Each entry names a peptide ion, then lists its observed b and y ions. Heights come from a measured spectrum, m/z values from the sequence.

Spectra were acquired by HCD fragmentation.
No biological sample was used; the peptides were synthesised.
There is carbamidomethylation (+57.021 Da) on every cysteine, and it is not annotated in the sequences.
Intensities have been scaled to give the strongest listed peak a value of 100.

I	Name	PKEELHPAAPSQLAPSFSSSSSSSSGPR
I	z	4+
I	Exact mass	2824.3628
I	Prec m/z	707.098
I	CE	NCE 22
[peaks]
[226.155, 1] = b_2
[272.172, 2] = y_2
[295.648, 1] = y_6++
[329.193, 7] = y_3
[339.164, 1] = y_7++
[355.198, 1] = b_3
[367.695, 1] = b_6++
[382.680, 1] = y_8++
[386.536, 1] = b_11+++
[416.222, 6] = b_7++
[416.225, 6] = y_4
[426.196, 2] = y_9++
[429.223, 2] = b_12+++
[466.917, 12] = b_13+++
[469.712, 3] = y_10++
[484.240, 1] = b_4
[487.259, 2] = b_9++
[490.596, 16] = b_14+++
[503.257, 9] = y_5
[513.228, 3] = y_11++
[522.947, 2] = b_15+++
[551.958, 2] = b_16+++
[579.301, 1] = b_11++
[586.763, 2] = y_12++
[590.289, 14] = y_6
[597.324, 1] = b_5
[600.981, 1] = b_17+++
[629.992, 9] = b_18+++
[643.330, 27] = b_12++
[659.002, 2] = b_19+++
[677.321, 19] = y_7
[678.805, 59] = y_14++
[688.013, 2] = b_20+++
[699.872, 24] = b_13++
[714.323, 4] = y_15++
[717.023, 2] = b_21+++
[734.383, 4] = b_6
[735.391, 100] = b_14++
[746.034, 1] = b_22+++
[764.353, 16] = y_8
[770.866, 1] = y_16++
[775.045, 1] = b_23+++
[783.917, 1] = b_15++
[804.056, 1] = b_24+++
[827.433, 5] = b_16++
[833.066, 1] = b_25+++
[851.385, 10] = y_9
[852.073, 1] = b_26+++
[900.968, 5] = b_17++
[926.937, 1] = y_19++
[938.417, 7] = y_10
[944.484, 4] = b_18++
[973.510, 1] = b_9
[988.000, 2] = b_19++
[1025.449, 7] = y_11
[1031.516, 1] = b_20++
[1075.032, 1] = b_21++
[1172.518, 2] = y_12
[1259.550, 1] = y_13
[1356.603, 9] = y_14

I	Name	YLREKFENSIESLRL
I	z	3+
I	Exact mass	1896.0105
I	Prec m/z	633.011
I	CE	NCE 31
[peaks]
[132.102, 2] = y_1
[217.132, 1] = b_3++
[277.155, 3] = b_2
[288.203, 4] = y_2
[345.700, 2] = b_5++
[365.727, 2] = y_6++
[401.287, 4] = y_3
[419.235, 9] = b_6++
[433.256, 4] = b_3
[483.756, 21] = b_7++
[488.319, 31] = y_4
[540.777, 10] = b_8++
[562.298, 8] = b_4
[584.293, 17] = b_9++
[604.320, 1] = y_10++
[617.362, 100] = y_5
[640.835, 8] = b_10++
[668.367, 1] = y_11++
[690.393, 12] = b_5
[705.357, 4] = b_11++
[730.446, 32] = y_6
[748.873, 1] = b_12++
[805.415, 1] = b_13++
[810.939, 4] = y_13++
[817.478, 28] = y_7
[837.462, 5] = b_6
[867.481, 2] = y_14++
[931.521, 17] = y_8
[966.504, 8] = b_7
[1060.563, 5] = y_9
[1080.547, 3] = b_8
[1167.579, 1] = b_9

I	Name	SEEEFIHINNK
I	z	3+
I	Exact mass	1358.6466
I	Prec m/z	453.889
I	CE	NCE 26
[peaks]
[147.113, 6] = y_1
[217.082, 64] = b_2
[261.156, 7] = y_2
[313.174, 14] = y_5++
[346.124, 3] = b_3
[369.716, 9] = y_6++
[375.199, 17] = y_3
[436.693, 1] = b_7++
[443.251, 26] = y_7++
[475.167, 1] = b_4
[488.283, 19] = y_4
[507.772, 24] = y_8++
[572.293, 100] = y_9++
[607.278, 1] = b_10++
[622.235, 1] = b_5
[625.342, 36] = y_5
[636.815, 12] = y_10++
[735.320, 1] = b_6
[738.426, 8] = y_6
[885.494, 7] = y_7
[1014.537, 1] = y_8

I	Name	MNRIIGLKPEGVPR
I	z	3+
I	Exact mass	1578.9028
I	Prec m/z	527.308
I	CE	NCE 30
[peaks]
[175.119, 5] = y_1
[272.172, 6] = y_2
[327.682, 81] = y_6++
[343.194, 1] = b_6++
[371.240, 1] = y_3
[391.730, 9] = y_7++
[402.192, 4] = b_3
[428.262, 22] = y_4
[448.272, 1] = y_8++
[463.784, 3] = b_8++
[476.782, 1] = y_9++
[512.310, 6] = b_9++
[515.276, 4] = b_4
[533.324, 1] = y_10++
[557.304, 18] = y_5
[576.832, 1] = b_10++
[589.866, 1] = y_11++
[628.360, 8] = b_5
[654.357, 100] = y_6
[685.381, 15] = b_6
[703.403, 1] = b_13++
[782.452, 3] = y_7
[798.465, 51] = b_7
[926.560, 31] = b_8

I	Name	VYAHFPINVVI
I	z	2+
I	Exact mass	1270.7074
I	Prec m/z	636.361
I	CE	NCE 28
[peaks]
[132.102, 12] = y_1
[231.170, 32] = y_2
[263.139, 2] = b_2
[414.724, 3] = b_7++
[471.235, 4] = b_4
[471.745, 62] = b_8++
[521.279, 31] = b_9++
[570.814, 2] = b_10++
[618.303, 26] = b_5
[828.440, 14] = b_7
[942.483, 100] = b_8
[1041.552, 97] = b_9
[1140.620, 13] = b_10

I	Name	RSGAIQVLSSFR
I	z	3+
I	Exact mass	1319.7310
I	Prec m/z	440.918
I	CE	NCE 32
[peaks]
[175.119, 15] = y_1
[243.145, 3] = b_5++
[244.140, 1] = b_2
[301.162, 2] = b_3
[307.174, 8] = b_6++
[322.187, 5] = y_2
[356.709, 1] = b_7++
[372.199, 77] = b_4
[409.219, 19] = y_3
[485.283, 74] = b_5
[496.251, 100] = y_4
[609.336, 79] = y_5
[613.342, 79] = b_6
[708.404, 46] = y_6
[712.410, 30] = b_7
[825.494, 1] = b_8
[836.462, 5] = y_7

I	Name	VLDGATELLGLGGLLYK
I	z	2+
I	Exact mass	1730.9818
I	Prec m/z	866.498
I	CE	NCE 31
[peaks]
[147.113, 8] = y_1
[213.160, 20] = b_2
[310.176, 22] = y_2
[328.187, 11] = b_3
[385.208, 5] = b_4
[423.260, 12] = y_3
[456.245, 8] = b_5
[536.344, 3] = y_4
[557.293, 4] = b_6
[593.366, 9] = y_5
[650.387, 35] = y_6
[686.336, 12] = b_7
[763.471, 15] = y_7
[799.420, 12] = b_8
[820.493, 100] = y_8
[912.504, 4] = b_9
[933.577, 55] = y_9
[969.525, 3] = b_10
[1046.661, 33] = y_10
[1175.703, 29] = y_11
[1196.652, 2] = b_13
[1276.751, 45] = y_12
[1347.788, 6] = y_13
[1404.810, 16] = y_14
[1519.837, 31] = y_15

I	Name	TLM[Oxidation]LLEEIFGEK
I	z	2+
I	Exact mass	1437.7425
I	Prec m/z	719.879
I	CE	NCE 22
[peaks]
[147.113, 7] = y_1
[215.139, 25] = b_2
[276.155, 3] = y_2
[333.177, 16] = y_3
[362.174, 23] = b_3
[475.258, 24] = b_4
[480.245, 17] = y_4
[588.343, 25] = b_5
[593.329, 7] = y_5
[612.813, 100] = y_10++
[669.355, 11] = y_11++
[717.385, 11] = b_6
[722.372, 18] = y_6
[846.428, 8] = b_7
[851.415, 52] = y_7
[959.512, 8] = b_8
[964.499, 36] = y_8
[1077.583, 43] = y_9
[1106.580, 5] = b_9
[1163.602, 2] = b_10
[1224.618, 36] = y_10